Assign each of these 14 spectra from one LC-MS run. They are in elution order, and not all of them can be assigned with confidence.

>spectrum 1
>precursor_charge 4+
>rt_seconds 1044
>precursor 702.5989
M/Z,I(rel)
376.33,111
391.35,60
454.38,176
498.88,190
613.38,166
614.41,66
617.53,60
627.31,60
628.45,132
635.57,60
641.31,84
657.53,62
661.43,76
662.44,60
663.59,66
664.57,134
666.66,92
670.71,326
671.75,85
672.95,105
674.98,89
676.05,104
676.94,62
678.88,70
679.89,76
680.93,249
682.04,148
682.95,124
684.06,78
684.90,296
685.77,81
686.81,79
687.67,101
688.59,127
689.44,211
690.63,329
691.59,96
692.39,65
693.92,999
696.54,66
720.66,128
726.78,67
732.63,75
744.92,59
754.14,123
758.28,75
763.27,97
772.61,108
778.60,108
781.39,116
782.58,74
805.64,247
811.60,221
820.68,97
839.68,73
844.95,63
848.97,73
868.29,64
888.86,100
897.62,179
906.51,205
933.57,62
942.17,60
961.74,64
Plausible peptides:
1. (+229.16)-APNTPASGAN(-17.03)GDGSM(+15.99)SQTQSGSTVK(+229.16) | outside chance
2. (+229.16)-APNTPASGANGDGSM(+15.99)SQ(-17.03)TQSGSTVK(+229.16) | outside chance
3. (+229.16)-APNTPASGANGDGSM(+15.99)SQTQ(-17.03)SGSTVK(+229.16) | outside chance
Peak identities (best match):
y1 376.33
b4 613.38
b4 iso1 614.41
y4 663.59
y5 720.66
b6 781.39
b6 iso1 782.58
y16-18^2+ or a8 897.62
y16^2+ 906.51
y17^2+ 942.17

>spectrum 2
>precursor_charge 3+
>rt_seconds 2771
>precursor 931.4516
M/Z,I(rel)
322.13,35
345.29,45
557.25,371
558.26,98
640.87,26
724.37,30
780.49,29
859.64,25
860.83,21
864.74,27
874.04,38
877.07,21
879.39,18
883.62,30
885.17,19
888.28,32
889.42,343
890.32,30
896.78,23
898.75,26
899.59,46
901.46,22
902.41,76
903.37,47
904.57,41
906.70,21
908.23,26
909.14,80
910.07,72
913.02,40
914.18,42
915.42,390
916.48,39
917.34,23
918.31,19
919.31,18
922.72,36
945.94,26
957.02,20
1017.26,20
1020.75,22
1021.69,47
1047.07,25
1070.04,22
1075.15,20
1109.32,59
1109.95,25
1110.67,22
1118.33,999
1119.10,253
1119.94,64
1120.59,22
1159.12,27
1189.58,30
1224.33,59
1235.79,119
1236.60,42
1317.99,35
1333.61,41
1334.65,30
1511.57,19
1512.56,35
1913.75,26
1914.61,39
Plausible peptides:
1. (+229.16)-DPDPPGK(+229.16)DFSPYDYSQSDFR via the M+1 peak | probable
Chemical formula: C120[13C]8H181N27[15N]2O41
Bond coverage: 6 of 19
Peak identities:
y2 322.13
b1 345.29
b3 557.25
b3 iso1 558.26
b8^2+ 640.87
b12^2+ 888.28
y7 902.41
y7 iso1 903.37
y8 1017.26
y17^2+ 1118.33
y19^2+ 1224.33
b18^2+ 1235.79
y12 1511.57

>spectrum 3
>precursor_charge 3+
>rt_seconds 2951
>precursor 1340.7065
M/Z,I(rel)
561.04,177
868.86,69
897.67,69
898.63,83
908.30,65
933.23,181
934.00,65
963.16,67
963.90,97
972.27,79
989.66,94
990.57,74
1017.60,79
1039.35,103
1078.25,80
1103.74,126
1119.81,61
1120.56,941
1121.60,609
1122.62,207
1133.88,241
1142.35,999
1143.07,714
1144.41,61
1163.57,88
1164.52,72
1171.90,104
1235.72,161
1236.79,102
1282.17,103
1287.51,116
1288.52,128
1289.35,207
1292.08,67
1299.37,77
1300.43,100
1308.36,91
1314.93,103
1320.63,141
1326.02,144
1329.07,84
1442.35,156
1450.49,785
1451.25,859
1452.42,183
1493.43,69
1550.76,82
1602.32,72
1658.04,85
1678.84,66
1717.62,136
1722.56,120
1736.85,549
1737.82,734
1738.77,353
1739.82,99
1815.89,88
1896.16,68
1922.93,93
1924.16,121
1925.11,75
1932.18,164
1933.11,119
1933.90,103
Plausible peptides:
1. (+229.16)-K(+229.16)TETVC(+125.05)TFQDGALVQHQQWDGK(+229.16)ESTITR via the M+1 peak | uncertain
2. (+229.16)-K(+229.16)TETVC(+125.05)TFQDGALVQHQQ(+0.98)WDGK(+229.16)ESTITR | outside chance
3. (+229.16)-K(+229.16)TETVC(+125.05)TFQDGALVQHQ(+0.98)QWDGK(+229.16)ESTITR | outside chance
Peak identities (best match):
y8^2+ 561.04
b10^2+ 868.86
b11^2+ 897.67
y13^2+ 908.30
b12^2+ 933.23
y14-18^2+ 963.16
y14^2+ 972.27
b13^2+ or a5 989.66
b5 1017.60
b14^2+ 1039.35
y16^2+ 1078.25
y8 1120.56
y8 iso1 1121.60
y18^2+ 1142.35
b16^2+ 1171.90
y9 or b17^2+ 1235.72
b20^2+ 1450.49
b10 1736.85
b10 iso1 1737.82
b25^2+ 1815.89
b27^2+ 1922.93

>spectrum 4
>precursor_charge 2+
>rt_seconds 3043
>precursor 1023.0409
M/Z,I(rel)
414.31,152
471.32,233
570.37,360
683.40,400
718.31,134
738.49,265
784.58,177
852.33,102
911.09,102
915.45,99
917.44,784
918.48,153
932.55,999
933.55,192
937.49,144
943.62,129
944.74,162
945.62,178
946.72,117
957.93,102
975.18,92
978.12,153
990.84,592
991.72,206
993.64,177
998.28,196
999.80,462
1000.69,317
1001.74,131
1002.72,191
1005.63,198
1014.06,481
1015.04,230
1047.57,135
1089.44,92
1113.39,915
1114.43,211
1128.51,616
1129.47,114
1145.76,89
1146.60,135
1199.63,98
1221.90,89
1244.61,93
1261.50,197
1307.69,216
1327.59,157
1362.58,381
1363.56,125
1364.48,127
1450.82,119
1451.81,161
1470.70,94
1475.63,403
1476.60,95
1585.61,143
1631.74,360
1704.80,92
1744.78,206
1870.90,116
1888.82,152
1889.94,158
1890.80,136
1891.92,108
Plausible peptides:
1. (+229.16)-AIGVLTS(+27.99)GGDAQGMNAAVR | probable
Chemical formula: C82[13C]4H146N25[15N]O29S
Bond coverage: 12 of 18
Peak identities:
b2 414.31
b3 471.32
b4 570.37
b5 683.40
y7 718.31
y15^2+ 738.49
b6 784.58
y9 917.44
y9 iso1 918.48
parent-18^2+ 1014.06
y11 1089.44
b10 1128.51
y12 1146.60
b11 1199.63
y13 1261.50
b12 1327.59
y14 1362.58
y14 iso1 1363.56
y15 1475.63
y15 iso1 1476.60
y17 1631.74
y18 1744.78
b18 1870.90

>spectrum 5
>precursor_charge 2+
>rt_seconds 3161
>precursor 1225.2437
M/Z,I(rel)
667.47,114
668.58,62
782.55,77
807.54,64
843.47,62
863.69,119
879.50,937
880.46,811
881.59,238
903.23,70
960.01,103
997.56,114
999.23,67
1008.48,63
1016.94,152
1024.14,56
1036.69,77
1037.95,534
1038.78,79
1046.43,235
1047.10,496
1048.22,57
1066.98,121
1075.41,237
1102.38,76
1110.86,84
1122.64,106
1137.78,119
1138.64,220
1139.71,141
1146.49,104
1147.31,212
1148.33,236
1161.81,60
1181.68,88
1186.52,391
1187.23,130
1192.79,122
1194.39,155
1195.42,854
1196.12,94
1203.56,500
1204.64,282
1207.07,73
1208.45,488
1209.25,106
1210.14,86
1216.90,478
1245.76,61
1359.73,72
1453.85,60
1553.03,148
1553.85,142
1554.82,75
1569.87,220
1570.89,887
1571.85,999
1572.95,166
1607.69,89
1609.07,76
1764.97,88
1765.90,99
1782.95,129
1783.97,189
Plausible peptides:
1. (+229.16)-APIRPDIVNFVHTNLRK(+229.16) via the M+1 peak | outside chance
2. (+229.16)-APIRPDIVN(+0.98)FVHTNLRK(+229.16) | outside chance
3. (+229.16)-GVNLFEQELVLVPIHRK(+229.16) | outside chance
Peak identities (best match):
b4 667.47
b4 iso1 668.58
b6 879.50
y6 997.56
y11 1569.87
b12-18 1570.89
b12-17 1571.85
b12-17 iso1 1572.95
y13-17 1764.97
y13-17 iso1 1765.90

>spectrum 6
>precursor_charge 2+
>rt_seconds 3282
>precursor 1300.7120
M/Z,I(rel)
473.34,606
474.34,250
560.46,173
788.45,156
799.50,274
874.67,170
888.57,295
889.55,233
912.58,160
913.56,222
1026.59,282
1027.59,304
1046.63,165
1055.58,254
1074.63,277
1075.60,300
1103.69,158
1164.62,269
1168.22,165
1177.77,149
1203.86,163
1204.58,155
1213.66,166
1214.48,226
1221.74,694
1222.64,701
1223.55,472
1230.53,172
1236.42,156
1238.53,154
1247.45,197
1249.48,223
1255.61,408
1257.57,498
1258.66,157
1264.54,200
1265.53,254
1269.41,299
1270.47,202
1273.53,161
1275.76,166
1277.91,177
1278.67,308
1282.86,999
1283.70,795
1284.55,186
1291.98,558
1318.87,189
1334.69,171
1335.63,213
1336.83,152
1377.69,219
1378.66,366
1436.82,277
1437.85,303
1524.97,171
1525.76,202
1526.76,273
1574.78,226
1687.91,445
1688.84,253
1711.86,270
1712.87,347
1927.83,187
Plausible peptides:
1. (+229.16)-FNGGGHIN(+0.98)HTIFWTNLSPK(+229.16) via the M+1 peak | uncertain
2. (+229.16)-FNGGGHINHTIFWTN(+0.98)LSPK(+229.16) via the M+1 peak | outside chance
3. (+229.16)-FNGGGHINHTIFWTNLSPK(+229.16) via the M+2 peak | outside chance
Peak identities (best match):
y2 473.34
y3 560.46
b6 799.50
y6 888.57
b7 912.58
y16^2+ 1026.59
b8 1027.59
y7 1074.63
b9 1164.62
y8-17 1204.58
y8 1221.74
b10 1265.53
y9 1334.69
b11 1378.66
b12 1525.76
y12 1687.91
y12 iso1 1688.84
b13 1711.86
b13 iso1 1712.87

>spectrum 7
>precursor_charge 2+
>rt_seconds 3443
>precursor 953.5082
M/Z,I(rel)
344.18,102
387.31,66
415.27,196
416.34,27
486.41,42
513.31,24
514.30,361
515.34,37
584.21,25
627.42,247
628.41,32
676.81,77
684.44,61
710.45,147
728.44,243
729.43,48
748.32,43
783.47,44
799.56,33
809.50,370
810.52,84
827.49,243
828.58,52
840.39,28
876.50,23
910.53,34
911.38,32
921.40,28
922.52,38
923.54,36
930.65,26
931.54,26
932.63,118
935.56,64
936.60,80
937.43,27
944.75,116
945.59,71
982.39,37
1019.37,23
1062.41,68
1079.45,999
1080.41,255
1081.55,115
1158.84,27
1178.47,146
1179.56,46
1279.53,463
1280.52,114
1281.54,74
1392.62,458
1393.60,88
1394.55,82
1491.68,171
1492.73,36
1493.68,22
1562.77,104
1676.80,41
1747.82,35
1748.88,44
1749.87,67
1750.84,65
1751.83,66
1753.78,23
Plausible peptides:
1. (+229.16)-NAVITVPAYFND(-18.01)SQR | uncertain
2. (+229.16)-NAVITVPAYFNDS(-18.01)QR | outside chance
Peak identities (best match):
b1 344.18
a2 387.31
b2 415.27
b2 iso1 416.34
a3 486.41
b3 514.30
b3 iso1 515.34
y5-17 584.21
b4 627.42
b4 iso1 628.41
b5-18 710.45
b5 728.44
b5 iso1 729.43
y6 748.32
a6 799.56
b6-18 809.50
b6 827.49
b6 iso1 828.58
parent-18^2+ 944.75
y8 982.39
y9-17 1062.41
y9 1079.45
y9 iso1 1080.41
y10 1178.47
y10 iso1 1179.56
y11 1279.53
y11 iso1 1280.52
y12 1392.62
y12 iso1 1393.60
y13 1491.68
y13 iso1 1492.73
y14 1562.77

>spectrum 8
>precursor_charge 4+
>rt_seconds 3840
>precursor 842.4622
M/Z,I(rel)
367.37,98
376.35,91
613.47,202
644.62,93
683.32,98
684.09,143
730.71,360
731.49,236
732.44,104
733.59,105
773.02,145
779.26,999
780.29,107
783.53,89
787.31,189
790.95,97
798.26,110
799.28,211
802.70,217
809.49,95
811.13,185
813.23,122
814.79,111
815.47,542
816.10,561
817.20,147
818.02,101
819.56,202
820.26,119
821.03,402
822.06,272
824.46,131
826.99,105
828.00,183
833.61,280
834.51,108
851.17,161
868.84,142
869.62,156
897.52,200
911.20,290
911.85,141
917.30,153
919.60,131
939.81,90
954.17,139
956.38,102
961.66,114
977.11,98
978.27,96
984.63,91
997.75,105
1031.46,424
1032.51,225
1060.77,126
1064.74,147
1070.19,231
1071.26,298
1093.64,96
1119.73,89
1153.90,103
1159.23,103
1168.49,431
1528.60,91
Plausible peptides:
1. (+229.16)-GETTLWNPGC(+125.05)DHAGIATQVVVEK(+229.16)K(+229.16) via the M+1 peak | secure
Chemical formula: C141[13C]12H244N35[15N]3O44S
Bond coverage: 14 of 23
Peak identities:
y2^2+ 367.37
y1 376.35
y13^3+ 613.47
y7^2+ 644.62
y9^2+ 730.71
y2 733.59
y17^3+ 779.26
y11^2+ 815.47
b12-18^2+ 824.46
b12^2+ 833.61
y12^2+ 851.17
b13^2+ 868.84
b14^2+ 897.52
b6 917.30
y13^2+ 919.60
b15^2+ 954.17
y4 961.66
y14^2+ 977.11
b23^3+ 997.75
b7 1031.46
b7 iso1 1032.51
y5 1060.77
y16^2+ 1119.73
b19^2+ 1153.90
y17^2+ or b9-17 1168.49
b11 1528.60

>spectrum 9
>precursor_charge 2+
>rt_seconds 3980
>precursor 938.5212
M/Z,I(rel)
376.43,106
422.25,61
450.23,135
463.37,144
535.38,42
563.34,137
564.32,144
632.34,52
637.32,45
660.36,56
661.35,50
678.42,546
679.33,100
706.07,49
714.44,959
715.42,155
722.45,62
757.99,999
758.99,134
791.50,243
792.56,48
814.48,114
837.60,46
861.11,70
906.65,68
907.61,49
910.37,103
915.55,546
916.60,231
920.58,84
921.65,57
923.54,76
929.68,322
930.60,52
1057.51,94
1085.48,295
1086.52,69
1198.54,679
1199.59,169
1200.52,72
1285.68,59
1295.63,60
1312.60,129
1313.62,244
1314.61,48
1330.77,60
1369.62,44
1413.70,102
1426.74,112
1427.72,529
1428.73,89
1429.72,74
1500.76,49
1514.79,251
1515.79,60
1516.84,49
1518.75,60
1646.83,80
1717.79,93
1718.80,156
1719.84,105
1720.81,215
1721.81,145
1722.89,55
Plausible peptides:
1. (+229.16)-GYIS(+27.99)PYFINTSK(+229.16) | uncertain
Peak identities:
y1 376.43
a2 422.25
b2 450.23
y2 463.37
a3 535.38
b3 563.34
y3 564.32
y4 or b4 678.42
y5 791.50
y5 iso1 792.56
y6-18 or b6-18 920.58
parent-18^2+ 929.68
a7 1057.51
b7 1085.48
b7 iso1 1086.52
y8 1198.54
y8 iso1 1199.59
b9 1312.60
y9 1313.62
y9 iso1 1314.61
b10 1413.70
y10 1426.74
b11 1500.76

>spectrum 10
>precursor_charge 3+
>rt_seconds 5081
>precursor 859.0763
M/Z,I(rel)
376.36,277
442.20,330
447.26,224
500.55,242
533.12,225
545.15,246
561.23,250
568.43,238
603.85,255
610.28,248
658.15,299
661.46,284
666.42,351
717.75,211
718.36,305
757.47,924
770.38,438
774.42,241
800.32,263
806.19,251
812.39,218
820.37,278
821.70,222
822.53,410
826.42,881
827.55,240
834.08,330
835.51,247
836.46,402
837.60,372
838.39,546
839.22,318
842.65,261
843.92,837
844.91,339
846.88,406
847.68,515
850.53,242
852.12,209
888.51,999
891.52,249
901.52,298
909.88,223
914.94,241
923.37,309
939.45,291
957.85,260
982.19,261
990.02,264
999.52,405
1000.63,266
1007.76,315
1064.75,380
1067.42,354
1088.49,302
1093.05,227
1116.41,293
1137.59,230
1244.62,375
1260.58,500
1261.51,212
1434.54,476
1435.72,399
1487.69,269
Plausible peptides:
1. (+229.16)-VIPAFMC(+125.05)QAGDFT(+27.99)NHNGTGGR | probable
Chemical formula: C108[13C]4H168N31[15N]O34S2
Bond coverage: 11 of 20
Peak identities:
b2 442.20
y5 447.26
y10^2+ 545.15
y6 561.23
b4 610.28
y13^2+ 666.42
b5 757.47
y8 812.39
y15-18^2+ 835.51
b6 888.51
y16^2+ 909.88
b14^2+ 939.45
b15^2+ 1007.76
b16^2+ 1064.75
y19^2+ 1067.42
y10 1088.49
b8 1244.62
y12 1260.58
y12 iso1 1261.51
b11 1487.69

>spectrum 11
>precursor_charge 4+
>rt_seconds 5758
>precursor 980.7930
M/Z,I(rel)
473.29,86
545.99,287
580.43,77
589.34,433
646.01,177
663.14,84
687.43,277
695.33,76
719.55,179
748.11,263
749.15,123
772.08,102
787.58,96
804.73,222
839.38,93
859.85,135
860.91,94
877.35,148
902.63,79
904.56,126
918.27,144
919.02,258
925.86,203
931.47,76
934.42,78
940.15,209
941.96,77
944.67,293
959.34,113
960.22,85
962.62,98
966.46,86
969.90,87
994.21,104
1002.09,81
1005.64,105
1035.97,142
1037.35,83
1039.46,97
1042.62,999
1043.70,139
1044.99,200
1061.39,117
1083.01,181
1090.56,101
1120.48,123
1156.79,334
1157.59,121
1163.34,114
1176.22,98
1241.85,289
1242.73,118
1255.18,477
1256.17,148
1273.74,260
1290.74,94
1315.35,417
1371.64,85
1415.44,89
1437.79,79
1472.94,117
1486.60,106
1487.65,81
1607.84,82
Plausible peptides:
1. (+229.16)-K(+229.16)FIQDSIFGLC(+125.05)PHMTEDNK(+229.16)DLIQGK(+229.16) via the M+1 peak | secure
Chemical formula: C165[13C]16H288N38[15N]4O49S2
Bond coverage: 14 of 24
Peak identities:
b5^2+ 545.99
b6-18^2+ 580.43
b6^2+ 589.34
b7^2+ 646.01
y13^3+ 663.14
y8^2+ 687.43
y14^3+ 695.33
b8^2+ 719.55
b9^2+ 748.11
y5 787.58
b10^2+ 804.73
y18^3+ 877.35
y6 902.63
y12^2+ 925.86
y13^2+ 994.21
b13^2+ 1035.97
y14^2+ 1042.62
b20^3+ 1044.99
b5 1090.56
b22^3+ 1120.48
y15^2+ 1156.79
y17^2+ or y7-18 1241.85
b17^2+ or b7-17 1273.74
b7 1290.74
y18^2+ 1315.35
y19^2+ 1371.64
y20^2+ 1415.44
b8 1437.79
y21^2+ 1472.94
b10 1607.84

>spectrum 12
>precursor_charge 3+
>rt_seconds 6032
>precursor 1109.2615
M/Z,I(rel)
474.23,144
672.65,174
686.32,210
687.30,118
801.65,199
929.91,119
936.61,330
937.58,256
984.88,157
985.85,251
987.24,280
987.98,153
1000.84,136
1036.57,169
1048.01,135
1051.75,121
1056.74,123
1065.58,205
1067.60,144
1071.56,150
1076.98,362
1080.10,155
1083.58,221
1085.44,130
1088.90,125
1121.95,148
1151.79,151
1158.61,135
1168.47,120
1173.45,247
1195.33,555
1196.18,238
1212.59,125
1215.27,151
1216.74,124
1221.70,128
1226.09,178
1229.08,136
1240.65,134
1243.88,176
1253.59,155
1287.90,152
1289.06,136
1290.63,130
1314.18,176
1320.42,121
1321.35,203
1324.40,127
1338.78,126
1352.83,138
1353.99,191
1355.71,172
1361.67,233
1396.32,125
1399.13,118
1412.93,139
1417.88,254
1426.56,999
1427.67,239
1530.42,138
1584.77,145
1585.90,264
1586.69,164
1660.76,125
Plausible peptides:
1. (+229.16)-EDPDWWK(+229.16)GEVSGQVGLFPSNYVK(+229.16) via the M+1 peak | probable
Chemical formula: C146[13C]12H233N32[15N]3O43
Bond coverage: 8 of 22
Peak identities:
b2 474.23
b4 686.32
b4 iso1 687.30
b9^2+ 801.65
y6 936.61
b13^2+ 987.24
b14^2+ 1036.57
y7 1083.58
b16^2+ 1121.95
b17^2+ 1195.33
b18^2+ 1243.88
y9 1253.59
y19^2+ 1320.42
y10 1352.83
y21^2+ 1426.56
b9-17 1584.77

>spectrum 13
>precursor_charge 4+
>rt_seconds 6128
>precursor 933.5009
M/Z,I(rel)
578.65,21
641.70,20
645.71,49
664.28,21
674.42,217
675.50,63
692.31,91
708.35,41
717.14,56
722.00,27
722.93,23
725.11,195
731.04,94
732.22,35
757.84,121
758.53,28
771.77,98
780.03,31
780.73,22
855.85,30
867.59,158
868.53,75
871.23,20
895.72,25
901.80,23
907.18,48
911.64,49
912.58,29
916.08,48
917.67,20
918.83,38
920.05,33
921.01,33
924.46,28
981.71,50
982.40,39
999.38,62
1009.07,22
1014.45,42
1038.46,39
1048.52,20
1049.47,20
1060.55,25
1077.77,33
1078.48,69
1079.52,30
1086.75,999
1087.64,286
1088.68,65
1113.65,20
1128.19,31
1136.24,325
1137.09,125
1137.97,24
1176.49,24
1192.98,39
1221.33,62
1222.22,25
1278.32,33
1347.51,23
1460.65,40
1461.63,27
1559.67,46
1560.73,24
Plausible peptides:
1. (+229.16)-YAS(+27.99)IC(+125.05)QQNGIVPIVEPEILPDGDHDLK(+229.16)R | probable
Chemical formula: C160[13C]8H266N40[15N]2O51S
Bond coverage: 9 of 27
Peak identities:
b9^2+ or b4-18 674.42
b4 692.31
y17^3+ 725.11
b10^2+ 731.04
y18^3+ 757.84
y13^2+ 867.59
y15^2+ 981.71
b6 1048.52
y17^2+ 1086.75
y18^2+ 1136.24
b7 1176.49
y20^2+ 1221.33
y21^2+ 1278.32
b9 1347.51
b10 1460.65
b10 iso1 1461.63
b11 1559.67
b11 iso1 1560.73

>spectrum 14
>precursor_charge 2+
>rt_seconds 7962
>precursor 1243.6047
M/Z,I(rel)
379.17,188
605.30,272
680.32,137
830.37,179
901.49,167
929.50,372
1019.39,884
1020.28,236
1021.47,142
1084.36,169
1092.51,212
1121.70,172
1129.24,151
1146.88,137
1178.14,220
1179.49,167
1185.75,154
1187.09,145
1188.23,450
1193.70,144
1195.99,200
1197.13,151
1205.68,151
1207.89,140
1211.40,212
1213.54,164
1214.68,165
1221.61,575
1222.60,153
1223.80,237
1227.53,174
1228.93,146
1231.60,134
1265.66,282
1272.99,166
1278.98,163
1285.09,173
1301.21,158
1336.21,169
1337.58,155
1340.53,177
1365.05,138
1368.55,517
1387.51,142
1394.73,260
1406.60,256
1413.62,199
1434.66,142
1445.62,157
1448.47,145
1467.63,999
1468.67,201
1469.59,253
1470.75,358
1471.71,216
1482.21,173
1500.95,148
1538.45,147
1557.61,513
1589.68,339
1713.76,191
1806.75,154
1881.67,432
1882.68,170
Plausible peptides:
1. (+229.16)-FC(+125.05)PAGVYEFVPLEQ(+0.98)GDGFR | probable
Chemical formula: C113[13C]4H165N24[15N]O33S
Bond coverage: 10 of 18
Peak identities:
y3 379.17
b2 605.30
y6 680.32
b5 830.37
a6 901.49
b6 929.50
y9 1019.39
y9 iso1 1020.28
b7 1092.51
a8 1193.70
b8 1221.61
b8 iso1 1222.60
y11 1265.66
b9 1368.55
y12 1394.73
b10 1467.63
b10 iso1 1468.67
y13 1557.61
y15 1713.76
b13 1806.75
y17 1881.67
y17 iso1 1882.68

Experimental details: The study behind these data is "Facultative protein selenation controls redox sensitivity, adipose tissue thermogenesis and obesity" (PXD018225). The analysed material came from Mus musculus. Digestion enzyme: trypsin. Mass spectrometer LTQ Orbitrap Velos, fragmentation CID. MS2 resolution: low (0.5 m/z tolerance).